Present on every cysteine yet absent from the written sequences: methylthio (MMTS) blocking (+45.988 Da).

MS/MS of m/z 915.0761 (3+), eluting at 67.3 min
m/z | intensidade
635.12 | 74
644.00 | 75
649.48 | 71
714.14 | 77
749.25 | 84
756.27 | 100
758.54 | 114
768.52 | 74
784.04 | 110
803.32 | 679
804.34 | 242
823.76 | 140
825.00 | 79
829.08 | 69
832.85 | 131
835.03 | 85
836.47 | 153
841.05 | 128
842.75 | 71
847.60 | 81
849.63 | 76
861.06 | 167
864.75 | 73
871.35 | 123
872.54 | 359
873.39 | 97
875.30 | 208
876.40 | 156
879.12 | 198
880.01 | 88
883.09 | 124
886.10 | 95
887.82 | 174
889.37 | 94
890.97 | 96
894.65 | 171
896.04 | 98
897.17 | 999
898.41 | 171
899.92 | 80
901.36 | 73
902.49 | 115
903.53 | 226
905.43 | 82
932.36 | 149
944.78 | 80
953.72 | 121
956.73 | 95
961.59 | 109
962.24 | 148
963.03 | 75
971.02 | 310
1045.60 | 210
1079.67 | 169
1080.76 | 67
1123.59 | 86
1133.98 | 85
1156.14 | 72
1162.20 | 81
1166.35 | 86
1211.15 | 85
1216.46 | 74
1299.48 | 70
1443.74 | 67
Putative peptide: AYHEALSVNDITNSCFEPANQM(+15.99)VK
Confidence: 90%
Modifications: oxidation on M22
Molecular formula: C116H179N31O40S3
Precursor mass error: -0.8 ppm
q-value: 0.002
Neutral mass: 2742.206 Da
Ions assigned: 635.12 -> y5 | 758.54 -> b14 2+ | 803.32 -> y7 | 804.34 -> y7 13C | 832.85 -> b15 2+ | 871.35 -> b8 | 897.17 -> b16-H2O 2+ | 932.36 -> y8 | 971.02 -> b17 2+

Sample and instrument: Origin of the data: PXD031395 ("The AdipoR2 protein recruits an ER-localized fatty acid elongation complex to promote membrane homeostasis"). The study's record names Caenorhabditis elegans and Homo sapiens. Experimental condition: material: whole worms; extract: anti-HA immunoprecipitate; method: Orbitrap Fusion, CID ion trap. The peptides result from digestion with trypsin. The technique used to fragment the peptides was CID. MS2 resolution: low (0.5 m/z tolerance).